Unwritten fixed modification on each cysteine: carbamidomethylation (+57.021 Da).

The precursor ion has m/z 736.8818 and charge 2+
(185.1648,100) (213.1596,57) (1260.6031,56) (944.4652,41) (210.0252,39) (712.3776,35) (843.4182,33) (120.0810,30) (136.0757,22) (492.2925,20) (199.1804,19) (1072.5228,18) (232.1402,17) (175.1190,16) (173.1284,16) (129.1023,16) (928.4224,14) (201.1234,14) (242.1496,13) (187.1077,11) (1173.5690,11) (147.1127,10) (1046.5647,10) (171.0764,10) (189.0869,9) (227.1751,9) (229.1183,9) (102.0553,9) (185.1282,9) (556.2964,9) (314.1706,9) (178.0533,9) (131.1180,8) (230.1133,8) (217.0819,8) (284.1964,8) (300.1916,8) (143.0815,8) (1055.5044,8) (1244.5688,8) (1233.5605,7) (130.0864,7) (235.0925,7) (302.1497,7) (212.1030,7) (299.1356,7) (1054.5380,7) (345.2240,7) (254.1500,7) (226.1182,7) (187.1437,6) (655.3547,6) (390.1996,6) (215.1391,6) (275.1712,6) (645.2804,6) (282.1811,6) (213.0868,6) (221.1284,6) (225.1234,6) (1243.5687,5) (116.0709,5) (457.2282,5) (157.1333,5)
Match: IVSTQTMGYFLGR
Certainty: confident, 99%
Close rivals: n/a
PTMs: none
Chemical formula: C66H105N17O19S
Theoretical neutral mass: 1471.7493 Da
Error: -0.2 ppm
Matched intensity: 60%
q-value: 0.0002
Organism: Porites lobata
Fragment matches: 120.0810 (immonium F) | 136.0757 (immonium Y) | 171.0764 (internal ST-H2O) | 175.1190 (y1) | 185.1648 (a2) | 187.1077 (internal VS) | 189.0869 (internal ST) | 212.1030 (internal TQ-H2O) | 213.1596 (b2) | 230.1133 (internal TQ) | 232.1402 (y2) | 282.1811 (b3-H2O) | 300.1916 (b3) | 345.2240 (y3) | 492.2925 (y4) | 655.3547 (y5) | 712.3776 (y6) | 843.4182 (y7) | 944.4652 (y8) | 1055.5044 (y9-NH3) | 1072.5228 (y9) | 1173.5690 (y10) | 1243.5687 (y11-NH3) | 1244.5688 (y11-NH3 iso1) | 1260.6031 (y11)

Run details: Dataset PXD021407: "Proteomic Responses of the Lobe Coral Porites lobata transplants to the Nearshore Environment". Species: Porites lobata. The sample: material: coral fragment; extract: host S9 post-mitochondrial protein fraction, tryptic digest. For digestion, trypsin was used. Which instrument and fragmentation? Q Exactive and HCD.